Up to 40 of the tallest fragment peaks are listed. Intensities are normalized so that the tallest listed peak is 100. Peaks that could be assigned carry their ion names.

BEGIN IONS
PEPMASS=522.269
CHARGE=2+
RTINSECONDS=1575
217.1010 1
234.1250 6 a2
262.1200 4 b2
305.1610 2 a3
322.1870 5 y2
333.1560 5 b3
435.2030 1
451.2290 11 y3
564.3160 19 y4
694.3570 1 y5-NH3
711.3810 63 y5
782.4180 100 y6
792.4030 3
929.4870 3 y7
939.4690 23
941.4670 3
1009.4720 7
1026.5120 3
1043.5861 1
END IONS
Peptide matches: {"NFAFLEFR": "99%"}
Molecular formula: C51H70N12O12 | Calculated monoisotopic mass: 1042.5236 Da | Stretches of unproven order: F7-R8

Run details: The study's record names Caenorhabditis elegans and Homo sapiens. The sample: strain: Flp-In T-REx 293 (HEK293-derived). The digestion used trypsin. Source instrument: timsTOF Pro.